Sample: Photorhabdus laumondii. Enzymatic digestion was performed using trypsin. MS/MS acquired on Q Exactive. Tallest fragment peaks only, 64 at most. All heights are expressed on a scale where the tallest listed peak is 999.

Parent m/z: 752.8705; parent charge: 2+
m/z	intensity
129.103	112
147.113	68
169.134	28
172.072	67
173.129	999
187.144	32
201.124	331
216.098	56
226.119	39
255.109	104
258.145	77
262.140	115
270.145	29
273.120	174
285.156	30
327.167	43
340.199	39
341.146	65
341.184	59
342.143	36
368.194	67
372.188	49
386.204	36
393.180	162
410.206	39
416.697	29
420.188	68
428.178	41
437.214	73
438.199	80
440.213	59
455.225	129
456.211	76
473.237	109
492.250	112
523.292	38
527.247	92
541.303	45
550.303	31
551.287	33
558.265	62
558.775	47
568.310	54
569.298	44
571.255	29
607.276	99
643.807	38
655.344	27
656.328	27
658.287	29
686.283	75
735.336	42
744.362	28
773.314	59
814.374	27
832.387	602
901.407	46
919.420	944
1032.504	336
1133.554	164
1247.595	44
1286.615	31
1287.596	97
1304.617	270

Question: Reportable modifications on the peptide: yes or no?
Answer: No modifications to list.

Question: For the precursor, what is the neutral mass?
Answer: First m/z − 1.00728, then × 2: 1503.726 Da.

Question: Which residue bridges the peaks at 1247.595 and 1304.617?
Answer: The interval measures 57.022 and matches glycine (G), residue mass 57.021.

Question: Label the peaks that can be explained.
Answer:
147.113 → y1
262.140 → y2
393.180 → y3
492.250 → y4
607.276 → y5
735.336 → y6
832.387 → y7
416.697 → y7^2+
919.420 → y8
1032.504 → y9
1133.554 → y10
1247.595 → y11
1304.617 → y12
201.124 → b2
258.145 → b3
372.188 → b4
473.237 → b5
129.103 → y1-H2O
814.374 → y7-H2O
901.407 → y8-H2O
1286.615 → y12-H2O
1287.596 → y12-NH3
643.807 → y12-H2O^2+
455.225 → b5-H2O
456.211 → b5-NH3
568.310 → b6-H2O
569.298 → b6-NH3
655.344 → b7-H2O
656.328 → b7-NH3
173.129 → a2
744.362 → p-NH3^2+
172.072 → internal-GN
216.098 → internal-NT
226.119 → internal-PQ
255.109 → internal-GNT-H2O
273.120 → internal-GNT
285.156 → internal-IGN
341.146 → internal-PQD
386.204 → internal-IGNT
428.178 → internal-SPQD
440.213 → internal-PQDV
571.255 → internal-PQDVM
686.283 → internal-PQDVMD

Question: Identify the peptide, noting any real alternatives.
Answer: {"SIGNTISPQDVMDK": "99%"}

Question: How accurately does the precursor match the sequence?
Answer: Calculation gives m/z 752.8692, hence an error of +1.7 ppm.